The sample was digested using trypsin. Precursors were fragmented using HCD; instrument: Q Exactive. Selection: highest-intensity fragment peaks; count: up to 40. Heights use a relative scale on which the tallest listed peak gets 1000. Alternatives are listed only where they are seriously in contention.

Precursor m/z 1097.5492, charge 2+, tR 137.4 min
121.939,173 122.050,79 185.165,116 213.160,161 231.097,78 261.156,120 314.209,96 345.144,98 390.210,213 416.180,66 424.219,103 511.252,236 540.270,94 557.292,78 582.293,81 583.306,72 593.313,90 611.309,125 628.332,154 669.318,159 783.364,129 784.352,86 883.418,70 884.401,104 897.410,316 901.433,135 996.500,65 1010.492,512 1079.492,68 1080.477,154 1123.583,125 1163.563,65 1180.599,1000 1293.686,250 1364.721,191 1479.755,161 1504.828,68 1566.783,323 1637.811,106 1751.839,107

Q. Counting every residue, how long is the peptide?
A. It has 21 residues.

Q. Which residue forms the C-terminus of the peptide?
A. Residue: lysine (K).

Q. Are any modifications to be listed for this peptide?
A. None to report.

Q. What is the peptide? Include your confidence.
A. VLTENASDAIGILNNSASYNK (0.99)

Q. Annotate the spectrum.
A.
185.165,a2
213.160,b2
231.097,internal TE
261.156,y2
314.209,b3
345.144,internal TEN
416.180,internal TENA
424.219,y3
511.252,y4
540.270,b5-NH3
557.292,b5
582.293,y5
611.309,b6-NH3
628.332,b6
669.318,y6
783.364,y7
883.418,b9-H2O
884.401,b9-NH3
897.410,y8
901.433,b9
996.500,b10-H2O
1010.492,y9
1123.583,y10
1163.563,y11-NH3
1180.599,y11
1293.686,y12
1364.721,y13
1479.755,y14
1566.783,y15
1637.811,y16
1751.839,y17

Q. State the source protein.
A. NF-kappa-B-repressing factor (RCJMB04_31o11, Q5ZHZ7, Gallus gallus), residues 418 to 438; the same sequence is also encoded elsewhere (other genes: 1).